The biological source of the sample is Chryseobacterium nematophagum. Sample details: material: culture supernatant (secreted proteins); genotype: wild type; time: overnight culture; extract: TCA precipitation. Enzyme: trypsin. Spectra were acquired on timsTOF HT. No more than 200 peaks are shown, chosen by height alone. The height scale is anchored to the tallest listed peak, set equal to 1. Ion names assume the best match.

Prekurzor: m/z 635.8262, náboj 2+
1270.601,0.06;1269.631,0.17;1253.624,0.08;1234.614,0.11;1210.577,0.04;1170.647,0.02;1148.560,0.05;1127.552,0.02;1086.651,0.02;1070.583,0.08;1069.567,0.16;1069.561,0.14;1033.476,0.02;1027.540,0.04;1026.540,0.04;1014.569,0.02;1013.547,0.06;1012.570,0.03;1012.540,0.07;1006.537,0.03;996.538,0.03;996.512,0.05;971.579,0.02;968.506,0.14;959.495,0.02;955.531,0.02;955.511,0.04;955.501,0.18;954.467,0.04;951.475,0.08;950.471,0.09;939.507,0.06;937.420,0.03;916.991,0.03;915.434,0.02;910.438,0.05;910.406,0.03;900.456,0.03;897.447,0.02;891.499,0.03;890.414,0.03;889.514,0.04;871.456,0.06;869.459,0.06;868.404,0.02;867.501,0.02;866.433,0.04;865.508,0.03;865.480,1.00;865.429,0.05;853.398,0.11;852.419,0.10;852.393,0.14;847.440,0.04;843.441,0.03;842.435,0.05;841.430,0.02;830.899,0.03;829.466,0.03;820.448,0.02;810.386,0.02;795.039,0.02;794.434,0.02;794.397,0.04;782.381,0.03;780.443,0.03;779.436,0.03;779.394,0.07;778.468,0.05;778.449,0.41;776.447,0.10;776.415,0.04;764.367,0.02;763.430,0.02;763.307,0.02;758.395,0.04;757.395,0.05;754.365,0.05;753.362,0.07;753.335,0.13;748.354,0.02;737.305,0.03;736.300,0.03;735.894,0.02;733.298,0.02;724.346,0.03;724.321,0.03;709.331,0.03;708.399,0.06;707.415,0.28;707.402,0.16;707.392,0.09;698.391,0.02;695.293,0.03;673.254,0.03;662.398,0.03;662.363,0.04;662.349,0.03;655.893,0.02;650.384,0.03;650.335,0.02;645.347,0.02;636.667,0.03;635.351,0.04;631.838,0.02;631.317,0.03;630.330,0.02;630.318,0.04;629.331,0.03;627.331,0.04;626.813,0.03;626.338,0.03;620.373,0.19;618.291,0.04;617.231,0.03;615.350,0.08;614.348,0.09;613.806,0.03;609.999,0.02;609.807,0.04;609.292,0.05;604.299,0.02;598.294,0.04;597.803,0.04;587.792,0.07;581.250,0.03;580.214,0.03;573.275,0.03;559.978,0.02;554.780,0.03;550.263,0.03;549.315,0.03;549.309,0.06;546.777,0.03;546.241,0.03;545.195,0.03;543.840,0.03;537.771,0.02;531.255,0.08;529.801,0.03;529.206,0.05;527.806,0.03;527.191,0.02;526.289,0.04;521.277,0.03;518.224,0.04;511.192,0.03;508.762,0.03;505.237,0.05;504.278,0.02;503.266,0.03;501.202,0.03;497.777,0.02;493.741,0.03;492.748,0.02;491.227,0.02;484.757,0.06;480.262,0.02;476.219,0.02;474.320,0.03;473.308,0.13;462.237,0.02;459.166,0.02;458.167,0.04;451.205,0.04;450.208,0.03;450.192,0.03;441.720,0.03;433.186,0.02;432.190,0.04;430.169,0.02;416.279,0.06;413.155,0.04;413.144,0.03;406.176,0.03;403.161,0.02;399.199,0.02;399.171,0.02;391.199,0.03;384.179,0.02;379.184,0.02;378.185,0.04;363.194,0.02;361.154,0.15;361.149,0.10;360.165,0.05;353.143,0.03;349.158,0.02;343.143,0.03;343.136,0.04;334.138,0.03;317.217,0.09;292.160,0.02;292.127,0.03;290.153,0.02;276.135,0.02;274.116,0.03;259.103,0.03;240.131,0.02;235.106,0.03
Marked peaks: y9 at 865.480, y8 at 778.449, y7 at 707.415, y6 at 620.373, y11 at 1069.567, y5 at 473.308, y3 at 317.217, y10 at 1012.540, y10 13C at 1013.547, y4 at 416.279, y11-H2O^2 at 526.289, p-H2O^2 at 626.813, b6-H2O at 546.241, int. SFGV at 391.199, b4 at 406.176, b3 at 259.103, int. GFS-H2O at 274.116, b10-NH3 at 937.420, int. GFS at 292.127, y10-H2O^2 at 497.777
Possible sequences:
1. SNGFSASFGVIGK - 99%
Chemical formula: C57H87N15O18
Calculated mass: 1269.6354 Da
Backbone bonds with an ion: 9 of 12
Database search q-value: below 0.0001